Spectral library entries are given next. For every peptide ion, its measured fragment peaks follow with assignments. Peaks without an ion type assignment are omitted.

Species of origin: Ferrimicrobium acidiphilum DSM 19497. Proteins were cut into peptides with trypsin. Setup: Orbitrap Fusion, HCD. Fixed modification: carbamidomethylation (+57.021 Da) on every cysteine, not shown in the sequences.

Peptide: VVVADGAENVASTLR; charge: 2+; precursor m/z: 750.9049
143.118 4 int VA-CO
171.113 5 int VA
171.149 38 a2
175.119 4 y1
199.144 67 b2
270.183 4 int VVA
286.141 10 int VAD
298.213 25 b3
343.162 4 int ENV
369.252 5 b4
389.252 3 y3
414.197 3 int AENV
476.287 17 y4
484.279 3 b5
547.322 30 y5
646.390 12 y6
651.838 4 y13++
760.435 29 y7
889.477 46 y8
954.490 4 b10
960.512 23 y9
1017.536 72 y10
1114.549 6 y11-H2O
1132.562 89 y11
1185.593 4 y12-H2O
1186.590 5 y12-H2O isotope
1203.599 100 y12
1284.659 5 y13-H2O
1302.667 67 y13
Match probability: 99%

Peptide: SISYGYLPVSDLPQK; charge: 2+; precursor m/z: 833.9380
173.128 10 a2
201.123 8 b2
223.108 3 int SY-CO
226.119 2 int PQ
251.102 2 int SY
270.145 6 b3-H2O
288.155 6 b3
308.125 3 int SYG
372.224 16 y3
384.156 3 int YGY
399.187 1 int PVSD
421.208 1 int ISYG
433.209 3 b4-H2O
442.248 2 y8++
471.188 4 int SYGY
485.308 6 y4
490.230 8 b5-H2O
497.241 1 int YGYL
508.241 2 b5
512.272 2 int PVSDL
600.335 2 y5
643.309 3 a6
653.294 9 b6-H2O
671.305 4 b6
687.367 6 y6
690.367 2 y12++
733.880 1 y13++
756.392 3 a7
766.378 5 b7-H2O
784.387 3 b7
786.436 2 y7
824.931 1 precursor-H2O++
865.474 2 y8-H2O
883.488 100 y8
996.571 30 y9
1159.633 14 y10
1216.654 33 y11
1379.715 8 y12
1466.747 15 y13
Match probability: 99%